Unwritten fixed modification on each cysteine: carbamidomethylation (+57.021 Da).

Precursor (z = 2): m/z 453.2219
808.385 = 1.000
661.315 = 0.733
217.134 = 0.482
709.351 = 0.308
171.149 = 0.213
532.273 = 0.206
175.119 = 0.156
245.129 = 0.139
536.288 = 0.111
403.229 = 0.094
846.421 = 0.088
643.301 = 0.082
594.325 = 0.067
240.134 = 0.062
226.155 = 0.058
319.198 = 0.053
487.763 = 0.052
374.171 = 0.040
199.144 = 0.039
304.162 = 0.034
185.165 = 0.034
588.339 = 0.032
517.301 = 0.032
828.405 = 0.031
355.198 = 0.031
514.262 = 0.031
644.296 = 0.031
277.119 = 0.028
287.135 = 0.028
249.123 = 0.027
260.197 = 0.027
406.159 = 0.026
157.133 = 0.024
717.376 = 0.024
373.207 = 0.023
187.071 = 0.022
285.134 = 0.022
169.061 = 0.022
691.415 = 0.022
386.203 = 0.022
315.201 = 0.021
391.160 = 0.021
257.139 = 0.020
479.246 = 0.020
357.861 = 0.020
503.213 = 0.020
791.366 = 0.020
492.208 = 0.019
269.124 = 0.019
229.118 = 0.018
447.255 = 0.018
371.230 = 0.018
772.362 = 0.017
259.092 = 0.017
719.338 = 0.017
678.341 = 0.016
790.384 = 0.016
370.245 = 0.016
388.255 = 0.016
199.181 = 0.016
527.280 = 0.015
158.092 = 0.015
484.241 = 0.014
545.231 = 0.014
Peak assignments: 175.119 [y1], 304.162 [y2], 403.229 [y3], 532.273 [y4], 661.315 [y5], 808.385 [y6], 245.129 [b2], 374.171 [b3], 503.213 [b4], 158.092 [y1-NH3], 287.135 [y2-NH3], 386.203 [y3-NH3], 514.262 [y4-H2O], 643.301 [y5-H2O], 217.134 [a2], 229.118 [int(EV)], 249.123 [int(FE-CO)], 259.092 [int(EE)], 277.119 [int(FE)], 406.159 [int(FEE)]
Possible peptides:
1. PFEEVER [near certain]
Chemical formula: C40H60N10O14 | Calculated monoisotopic mass: 904.4290 Da | Share of listed intensity explained: 64% | Bond coverage: 6 of 6 | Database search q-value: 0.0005 | Protein's organism: Aquifex aeolicus | Precursor neutral mass: 904.429 Da | Residues the ladder does not order: none

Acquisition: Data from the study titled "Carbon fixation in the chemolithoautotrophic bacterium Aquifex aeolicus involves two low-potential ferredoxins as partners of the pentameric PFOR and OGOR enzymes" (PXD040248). Species: Aquifex aeolicus. The sample: strain: VF5; material: cells; medium: SME mineral medium with thiosulfate under H2/CO2; time: late exponential phase; extract: total protein extract (5% SDS), S-Trap digestion. The enzyme used for digestion was trypsin. Peptides were fragmented with HCD and the spectra were recorded on Q Exactive.